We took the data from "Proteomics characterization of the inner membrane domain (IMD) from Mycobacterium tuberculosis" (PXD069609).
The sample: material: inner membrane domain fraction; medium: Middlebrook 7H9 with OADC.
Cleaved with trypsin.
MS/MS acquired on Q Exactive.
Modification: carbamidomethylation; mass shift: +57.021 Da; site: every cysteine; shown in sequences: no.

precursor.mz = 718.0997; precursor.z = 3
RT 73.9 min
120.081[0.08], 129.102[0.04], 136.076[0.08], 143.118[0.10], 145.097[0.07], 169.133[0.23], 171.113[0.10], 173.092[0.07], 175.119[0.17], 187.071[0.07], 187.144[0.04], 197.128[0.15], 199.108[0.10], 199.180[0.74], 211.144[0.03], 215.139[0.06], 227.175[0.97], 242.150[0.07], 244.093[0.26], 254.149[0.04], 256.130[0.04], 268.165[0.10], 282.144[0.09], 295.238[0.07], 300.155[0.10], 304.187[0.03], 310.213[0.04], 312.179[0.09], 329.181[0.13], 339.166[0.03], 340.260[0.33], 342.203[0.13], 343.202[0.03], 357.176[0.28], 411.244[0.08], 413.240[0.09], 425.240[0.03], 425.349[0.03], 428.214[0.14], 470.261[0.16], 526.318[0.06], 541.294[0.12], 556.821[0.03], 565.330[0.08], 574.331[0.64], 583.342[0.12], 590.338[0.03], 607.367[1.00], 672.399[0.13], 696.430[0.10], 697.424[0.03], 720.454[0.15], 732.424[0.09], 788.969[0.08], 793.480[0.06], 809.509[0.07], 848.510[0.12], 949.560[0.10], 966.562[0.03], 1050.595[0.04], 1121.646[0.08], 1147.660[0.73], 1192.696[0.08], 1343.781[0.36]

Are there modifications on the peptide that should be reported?
Modifications to report: none.

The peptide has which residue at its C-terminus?
R = arginine.

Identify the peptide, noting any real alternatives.
LLLIDAGLPVPTTQIPVVHR (confidence 0.99)

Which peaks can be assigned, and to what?
143.118 = int GL-CO; 169.133 = int PV-CO; 171.113 = int GL; 175.119 = y1; 187.071 = int DA; 197.128 = int PV; 199.108 = int PT; 199.180 = a2; 211.144 = int LP; 227.175 = b2; 242.150 = int QI; 244.093 = int DAG; 268.165 = int GLP; 300.155 = int IDA; 304.187 = y5^2; 310.213 = int LPV; 312.179 = y2; 340.260 = b3; 342.203 = int LID; 343.202 = int TQI; 357.176 = int IDAG; 411.244 = y3; 413.240 = int LIDA; 428.214 = int PTTQ; 541.294 = int PTTQI; 565.330 = y10-H2O^2; 574.331 = y10^2; 590.338 = y5-NH3; 607.367 = y5; 672.399 = y12^2; 696.430 = b7; 697.424 = b7 M+1; 720.454 = y6; 809.509 = b8; 848.510 = y7; 949.560 = y8; 1050.595 = y9; 1147.660 = y10; 1343.781 = y12

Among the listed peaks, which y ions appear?
y1, y2, y3, y5, y6, y7, y8, y9, y10 and y12.

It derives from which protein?
Cullin, a subunit of E3 ubiquitin ligase (ERS007720_03261, A0A655JDY7), residues 242 to 261; number of other genes with the same peptide: 5.